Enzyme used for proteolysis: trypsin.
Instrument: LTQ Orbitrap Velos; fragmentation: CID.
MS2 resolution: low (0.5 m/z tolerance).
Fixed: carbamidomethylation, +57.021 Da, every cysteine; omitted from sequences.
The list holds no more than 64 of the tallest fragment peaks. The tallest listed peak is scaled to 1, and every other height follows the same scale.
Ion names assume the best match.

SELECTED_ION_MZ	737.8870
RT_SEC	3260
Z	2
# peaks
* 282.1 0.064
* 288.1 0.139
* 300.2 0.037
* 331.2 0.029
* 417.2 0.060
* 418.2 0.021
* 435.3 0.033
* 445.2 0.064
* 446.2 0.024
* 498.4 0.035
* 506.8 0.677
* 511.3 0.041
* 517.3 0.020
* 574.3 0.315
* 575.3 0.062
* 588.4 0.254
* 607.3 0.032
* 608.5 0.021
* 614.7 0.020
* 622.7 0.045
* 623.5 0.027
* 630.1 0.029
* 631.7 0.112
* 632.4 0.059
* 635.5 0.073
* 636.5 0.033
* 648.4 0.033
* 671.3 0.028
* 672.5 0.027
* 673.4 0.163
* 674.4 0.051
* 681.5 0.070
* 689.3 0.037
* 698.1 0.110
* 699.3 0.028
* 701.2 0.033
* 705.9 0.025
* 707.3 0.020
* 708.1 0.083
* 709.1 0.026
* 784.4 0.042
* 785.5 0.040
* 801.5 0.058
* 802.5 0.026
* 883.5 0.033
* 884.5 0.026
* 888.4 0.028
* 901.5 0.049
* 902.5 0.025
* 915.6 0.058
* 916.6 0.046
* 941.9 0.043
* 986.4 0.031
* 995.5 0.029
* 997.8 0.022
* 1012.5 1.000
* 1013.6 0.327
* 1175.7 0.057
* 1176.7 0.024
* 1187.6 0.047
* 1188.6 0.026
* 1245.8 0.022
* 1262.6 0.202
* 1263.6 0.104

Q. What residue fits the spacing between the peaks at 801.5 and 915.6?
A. Observed 114.1, residue mass 114.0, matched to asparagine (N).

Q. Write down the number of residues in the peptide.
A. It contains 13 residues.

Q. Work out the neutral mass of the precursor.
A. The expression (m/z − 1.00728) × 2 evaluates to 1473.759 Da.

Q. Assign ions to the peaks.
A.
288.1 → y2+ +IR
517.3 → y4+ +ND
574.3 → y5+ +G
673.4 → y6+ +V
801.5 → y7+ +Q
915.6 → y8+ +N
1012.5 → y9+ +P
506.8 → y9++
1175.7 → y10+ +Y
588.4 → y10++
1262.6 → y11+ +S
631.7 → y11++
681.5 → y12++ +V
300.2 → b3+ +IVS
674.4 → b6+ +YPN
802.5 → b7+ +Q
901.5 → b8+ +V
1187.6 → b11+ +GND
995.5 → y9-NH3+
282.1 → b3-H2O+
445.2 → b4-H2O+
883.5 → b8-H2O+
435.3 → a4+
575.3 → y5+ isotope
902.5 → b8+ isotope
1013.6 → y9+ isotope
1176.7 → y10+ isotope
1188.6 → b11+ isotope
1263.6 → y11+ isotope

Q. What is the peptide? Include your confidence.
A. {"IVSYPNQVGNDIR": "confident, 99%"}

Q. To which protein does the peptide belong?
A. DUF1410 domain-containing protein (mhp447, Q600K8, Mesomycoplasma hyopneumoniae), residues 810 to 822.

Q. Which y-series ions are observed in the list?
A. y2, y4, y5, y6, y7, y8, y9, y10, y11 and y12.

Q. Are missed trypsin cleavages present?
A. Missed sites: 0.

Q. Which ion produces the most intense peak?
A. Ion y9+ is the peak at m/z 1012.5: the last 9 residues (PNQVGNDIR), charge 1+.